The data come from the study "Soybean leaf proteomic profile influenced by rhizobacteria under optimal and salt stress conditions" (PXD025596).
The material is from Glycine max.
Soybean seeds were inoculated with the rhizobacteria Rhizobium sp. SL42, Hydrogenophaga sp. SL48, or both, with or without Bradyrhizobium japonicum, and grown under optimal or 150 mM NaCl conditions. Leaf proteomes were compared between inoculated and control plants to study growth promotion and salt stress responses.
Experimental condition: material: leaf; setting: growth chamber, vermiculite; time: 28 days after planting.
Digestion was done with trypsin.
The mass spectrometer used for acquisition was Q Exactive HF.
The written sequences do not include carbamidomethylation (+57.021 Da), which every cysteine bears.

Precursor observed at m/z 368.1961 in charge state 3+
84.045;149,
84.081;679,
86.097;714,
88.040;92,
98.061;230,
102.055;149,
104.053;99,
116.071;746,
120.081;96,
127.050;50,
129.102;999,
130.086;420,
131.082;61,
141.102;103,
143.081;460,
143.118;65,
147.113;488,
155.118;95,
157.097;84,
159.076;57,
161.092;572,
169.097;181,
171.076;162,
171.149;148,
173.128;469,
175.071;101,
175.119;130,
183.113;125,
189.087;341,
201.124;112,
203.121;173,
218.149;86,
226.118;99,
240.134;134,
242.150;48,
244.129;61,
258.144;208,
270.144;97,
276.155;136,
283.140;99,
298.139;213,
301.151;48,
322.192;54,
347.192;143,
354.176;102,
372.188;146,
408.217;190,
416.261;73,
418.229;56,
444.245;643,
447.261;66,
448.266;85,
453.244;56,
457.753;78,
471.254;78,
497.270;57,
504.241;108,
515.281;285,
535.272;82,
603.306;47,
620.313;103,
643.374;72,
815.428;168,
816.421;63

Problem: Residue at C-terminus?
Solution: K (lysine).

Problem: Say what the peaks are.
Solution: y1 +K = 147.11; y2 +E = 276.16; y3 +A = 347.19; y4 +P = 444.25; y5 +A = 515.28; y5^2 = 258.14; y6 +K = 643.37; y6^2 = 322.19; y8 +GD = 815.43; y8^2 = 408.22; y9^2 +V = 457.75; b2 +ST = 189.09; y1-18 = 129.10; y1-17 = 130.09; y5-18 = 497.27; b2-18 = 171.08; b3-18 = 270.14; a2 = 161.09; int(APA) = 240.13; int(PAE) = 298.14; int(GDK) = 301.15; int(GDKA) = 372.19; immonium E-18 = 84.05; immonium K-17 = 84.08; immonium D = 88.04; immonium E = 102.06

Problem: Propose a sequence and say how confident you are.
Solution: STVGDKAPAEK, probability 99%

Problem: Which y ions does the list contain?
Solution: y1, y2, y3, y4, y5, y6, y8 and y9.